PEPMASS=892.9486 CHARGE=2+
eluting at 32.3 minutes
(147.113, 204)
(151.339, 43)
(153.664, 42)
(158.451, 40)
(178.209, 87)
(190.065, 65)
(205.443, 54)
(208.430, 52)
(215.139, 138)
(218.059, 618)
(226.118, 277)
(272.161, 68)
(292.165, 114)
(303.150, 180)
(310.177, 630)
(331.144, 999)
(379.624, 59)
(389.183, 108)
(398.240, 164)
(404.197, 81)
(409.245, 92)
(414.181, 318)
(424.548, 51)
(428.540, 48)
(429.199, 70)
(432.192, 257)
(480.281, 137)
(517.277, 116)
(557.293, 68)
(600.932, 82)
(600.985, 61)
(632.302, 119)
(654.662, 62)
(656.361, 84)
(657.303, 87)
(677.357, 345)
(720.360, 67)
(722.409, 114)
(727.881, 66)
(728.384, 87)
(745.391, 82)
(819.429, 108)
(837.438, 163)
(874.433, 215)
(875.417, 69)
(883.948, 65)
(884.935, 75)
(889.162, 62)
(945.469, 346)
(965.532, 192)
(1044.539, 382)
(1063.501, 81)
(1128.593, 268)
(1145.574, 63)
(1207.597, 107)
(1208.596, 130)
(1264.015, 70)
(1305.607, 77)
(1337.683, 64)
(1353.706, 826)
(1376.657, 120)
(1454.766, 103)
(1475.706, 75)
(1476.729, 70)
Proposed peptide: C(cam)GLTPQYKDLEAVYK 99%
Formula: C80H125N19O25S
Calculated mass: 1783.8815 Da
From protein: Glutathione peroxidase (Fjoh_2944, A5FFP8)
Location: 72-86
Protein's organism: Flavobacterium johnsoniae
Ion assignments:
- y1 +K, 147.113
- y2 +Y, 310.177
- y3 +V, 409.245
- y4 +A, 480.281
- y6 +LE, 722.409
- y7 +D, 837.438
- y8 +K, 965.532
- y9 +Y, 1128.593
- y11 +PQ, 1353.706
- y11^2+, 677.357
- y12 +T, 1454.766
- y12^2+, 727.881
- b2 +C(cam)G, 218.059
- b3 +L, 331.144
- b4 +T, 432.192
- b6 +PQ, 657.303
- b11, 1305.607
- b12 +A, 1376.657
- y2-H2O, 292.165
- y7-H2O, 819.429
- b4-H2O, 414.181
- a2, 190.065
- a3, 303.150
- a4, 404.197
- precursor-H2O^2+, 883.948
- internal-LT, 215.139
- internal-PQ, 226.118
- internal-GLT, 272.161
- internal-PQY, 389.183
- internal-DLEA, 429.199
- internal-PQYK, 517.277
- internal-PQYKD, 632.302
- internal-PQYKDL, 745.391
- y12^2+ isotope, 728.384

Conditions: The analysed material came from Flavobacterium johnsoniae UW101. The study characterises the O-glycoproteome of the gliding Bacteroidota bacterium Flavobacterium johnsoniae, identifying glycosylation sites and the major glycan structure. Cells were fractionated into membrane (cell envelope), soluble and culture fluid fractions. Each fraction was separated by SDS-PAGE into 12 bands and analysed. Experimental condition: strain: UW101; extract: SDS-PAGE gel bands, trypsin digest. Protease for the digest: trypsin. The spectra were recorded on Orbitrap Fusion Lumos.